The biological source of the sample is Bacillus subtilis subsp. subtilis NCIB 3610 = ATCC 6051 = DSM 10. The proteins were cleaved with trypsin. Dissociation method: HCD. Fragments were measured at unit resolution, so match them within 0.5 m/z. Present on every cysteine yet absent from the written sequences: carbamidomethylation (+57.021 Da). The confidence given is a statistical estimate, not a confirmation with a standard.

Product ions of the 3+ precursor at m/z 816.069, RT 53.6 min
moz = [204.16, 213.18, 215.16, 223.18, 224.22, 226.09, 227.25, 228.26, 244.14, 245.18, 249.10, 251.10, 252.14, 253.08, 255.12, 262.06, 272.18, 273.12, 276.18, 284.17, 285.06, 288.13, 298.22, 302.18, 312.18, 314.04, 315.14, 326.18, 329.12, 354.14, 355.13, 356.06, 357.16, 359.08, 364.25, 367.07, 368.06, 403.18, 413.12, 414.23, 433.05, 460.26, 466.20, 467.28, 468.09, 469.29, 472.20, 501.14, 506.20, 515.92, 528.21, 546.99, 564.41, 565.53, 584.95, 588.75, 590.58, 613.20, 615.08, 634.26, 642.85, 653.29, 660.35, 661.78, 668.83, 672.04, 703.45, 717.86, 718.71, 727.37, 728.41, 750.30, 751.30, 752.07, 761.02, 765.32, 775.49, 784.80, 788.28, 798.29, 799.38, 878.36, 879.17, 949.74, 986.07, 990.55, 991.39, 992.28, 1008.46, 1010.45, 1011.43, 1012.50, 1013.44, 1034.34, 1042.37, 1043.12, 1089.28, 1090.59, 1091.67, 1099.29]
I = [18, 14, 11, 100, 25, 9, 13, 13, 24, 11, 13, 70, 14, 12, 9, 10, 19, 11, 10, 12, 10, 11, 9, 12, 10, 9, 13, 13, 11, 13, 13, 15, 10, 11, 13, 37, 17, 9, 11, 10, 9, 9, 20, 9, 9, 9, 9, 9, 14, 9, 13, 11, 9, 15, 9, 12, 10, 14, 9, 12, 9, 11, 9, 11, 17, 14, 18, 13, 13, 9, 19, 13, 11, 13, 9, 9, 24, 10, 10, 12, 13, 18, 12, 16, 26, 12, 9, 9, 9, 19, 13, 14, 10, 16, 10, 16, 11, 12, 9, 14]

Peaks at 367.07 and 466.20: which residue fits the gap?
Between the peaks lies a gap of 99.13, matching valine (V), for which the residue mass is 99.07.

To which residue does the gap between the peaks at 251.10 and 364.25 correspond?
Here the gap is 113.15, a match for leucine or isoleucine (L/I) with its residue mass of 113.08.

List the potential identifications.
{"SYINSQGEIGMFQLQHFVYGK": 0.99}

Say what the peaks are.
y2 at 204.16, y3 at 367.07, y4 at 466.20, y5 at 613.20, y7 at 878.36, b2 at 251.10, b3 at 364.25, a2 at 223.18, y6 or b7 at 750.30, b14++ or y13++ at 784.80, y7 isotope at 879.17